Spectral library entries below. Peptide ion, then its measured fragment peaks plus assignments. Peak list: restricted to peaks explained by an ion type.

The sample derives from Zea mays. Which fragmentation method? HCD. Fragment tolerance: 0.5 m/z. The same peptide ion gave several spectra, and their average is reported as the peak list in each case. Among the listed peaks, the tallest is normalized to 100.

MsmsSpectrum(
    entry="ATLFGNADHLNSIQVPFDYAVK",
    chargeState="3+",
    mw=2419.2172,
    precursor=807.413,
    mass=np.array([136.09, 145.15, 147.19, 155.19, 173.18, 217.21, 246.23, 268.22, 317.31, 420.33, 480.37, 595.42, 612.50, 742.54, 839.56, 840.55, 938.59, 939.59, 994.78, 1040.65, 1041.64, 1049.63, 1066.67, 1124.84, 1223.66, 1241.69, 1354.82, 1380.81]),
    I=np.array([10, 8, 12, 10, 13, 7, 8, 33, 8, 13, 22, 17, 6, 10, 100, 42, 25, 11, 13, 16, 7, 15, 15, 7, 10, 10, 12, 7]),
    label=["imm. Y", "a2", "y1", "b2-18", "b2", "b4(2+)", "y2", "b3-18", "y3", "y7(2+)", "y4", "y5", "b12-18(2+)", "y6", "y7", "y7 isotope", "y8", "y8 isotope", "y18(2+)", "b10", "b10 isotope", "y9-17", "y9", "y20(2+)", "b12-18", "b12", "b13", "y12"]
)
Confidence in the match: 99%

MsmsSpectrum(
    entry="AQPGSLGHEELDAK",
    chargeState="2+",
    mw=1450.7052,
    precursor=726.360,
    mass=np.array([183.11, 200.14, 540.98, 627.08, 686.44, 704.47, 823.55, 841.52, 842.50, 880.56, 898.53, 899.51, 1011.63, 1155.62, 1234.67, 1252.68, 1253.66]),
    I=np.array([24, 24, 4, 100, 2, 7, 2, 9, 3, 2, 23, 7, 6, 8, 8, 55, 23]),
    label=["b2-17", "b2", "y10-18(2+)", "y12(2+)", "y6-18", "y6", "y7-18", "y7", "y7 isotope", "y8-18", "y8", "y8 isotope", "y9", "y11", "b12", "y12", "y12 isotope"]
)
Confidence in the match: 99%